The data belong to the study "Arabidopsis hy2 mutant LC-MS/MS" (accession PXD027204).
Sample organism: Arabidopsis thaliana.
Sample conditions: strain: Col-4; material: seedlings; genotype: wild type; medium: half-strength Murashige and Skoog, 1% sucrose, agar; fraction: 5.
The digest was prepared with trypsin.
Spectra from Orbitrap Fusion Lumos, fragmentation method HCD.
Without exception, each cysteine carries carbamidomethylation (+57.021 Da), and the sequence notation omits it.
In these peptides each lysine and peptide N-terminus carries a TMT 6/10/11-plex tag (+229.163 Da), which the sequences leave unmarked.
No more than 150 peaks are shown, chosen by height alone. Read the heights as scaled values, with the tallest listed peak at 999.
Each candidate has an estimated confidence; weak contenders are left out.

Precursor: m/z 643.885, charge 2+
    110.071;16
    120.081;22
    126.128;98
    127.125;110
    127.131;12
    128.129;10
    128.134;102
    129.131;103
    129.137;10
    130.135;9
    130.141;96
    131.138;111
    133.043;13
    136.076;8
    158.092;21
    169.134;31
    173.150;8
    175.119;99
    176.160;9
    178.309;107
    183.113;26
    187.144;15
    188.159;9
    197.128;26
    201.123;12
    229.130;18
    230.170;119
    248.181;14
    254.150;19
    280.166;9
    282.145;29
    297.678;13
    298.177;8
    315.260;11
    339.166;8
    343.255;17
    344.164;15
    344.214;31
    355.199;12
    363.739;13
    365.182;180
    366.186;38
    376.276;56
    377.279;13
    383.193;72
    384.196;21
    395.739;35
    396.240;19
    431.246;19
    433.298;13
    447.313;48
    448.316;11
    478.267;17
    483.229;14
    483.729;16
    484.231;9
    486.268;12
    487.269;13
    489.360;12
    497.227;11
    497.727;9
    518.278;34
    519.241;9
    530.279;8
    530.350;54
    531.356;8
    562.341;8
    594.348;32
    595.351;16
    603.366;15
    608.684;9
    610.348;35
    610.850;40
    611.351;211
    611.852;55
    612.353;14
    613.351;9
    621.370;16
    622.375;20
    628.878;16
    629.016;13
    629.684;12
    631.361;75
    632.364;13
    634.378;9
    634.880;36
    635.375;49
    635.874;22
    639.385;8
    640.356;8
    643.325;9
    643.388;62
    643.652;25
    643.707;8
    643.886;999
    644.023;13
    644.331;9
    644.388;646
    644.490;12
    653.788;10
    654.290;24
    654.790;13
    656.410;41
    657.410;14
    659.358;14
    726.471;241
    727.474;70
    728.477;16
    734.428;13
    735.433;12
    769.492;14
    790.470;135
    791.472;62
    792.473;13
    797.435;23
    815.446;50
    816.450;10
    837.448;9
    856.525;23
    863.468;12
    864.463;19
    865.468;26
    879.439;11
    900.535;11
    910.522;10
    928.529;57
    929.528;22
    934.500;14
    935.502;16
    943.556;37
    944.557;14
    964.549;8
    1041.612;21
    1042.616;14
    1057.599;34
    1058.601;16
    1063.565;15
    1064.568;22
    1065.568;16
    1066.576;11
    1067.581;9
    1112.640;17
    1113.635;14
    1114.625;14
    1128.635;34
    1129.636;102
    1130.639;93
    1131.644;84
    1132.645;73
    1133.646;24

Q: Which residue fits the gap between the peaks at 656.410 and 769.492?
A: Gap: 113.082 | Match: leucine or isoleucine (L/I) | Residue mass: 113.084

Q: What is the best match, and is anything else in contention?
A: NSSLPSLIAR
Est. probability: 99%

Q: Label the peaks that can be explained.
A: y(1) = 175.119, y(6) = 656.410, y(7) = 769.492, y(8) = 856.525, y(9) = 943.556, b(1) = 344.214, b(2) = 431.246, b(3) = 518.278, b(4) = 631.361, b(6) = 815.446, b(7) = 928.529, b(8) = 1041.612, y(1)-NH3 = 158.092, y(2)-NH3 = 229.130, y(6)-NH3 = 639.385, b(6)-H2O = 797.435, b(7)-H2O = 910.522, a(4) = 603.366, a(7) = 900.535, p-H2O 2+ = 634.880, p-NH3 2+ = 635.375, p 2+ = 643.886, int. SLP-H2O = 280.166, int. SLP = 298.177, cleaved tag = 230.170, reporter = 126.128, reporter = 127.125, reporter = 127.131, reporter = 128.129, reporter = 128.134, reporter = 129.131, reporter = 129.137, reporter = 130.135, reporter = 130.141, reporter = 131.138, b(4) M+1 = 632.364, p-NH3 2+ M+1 = 635.874, p 2+ M+1 = 644.388, y(6) M+1 = 657.410, b(6) M+1 = 816.450, b(7) M+1 = 929.528, y(9) M+1 = 944.557, b(8) M+1 = 1042.616

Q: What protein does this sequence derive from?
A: PB1 domain-containing protein (AN1_LOCUS7164, A0A654EQW2), residues 109 to 118 (shared; other genes: 5).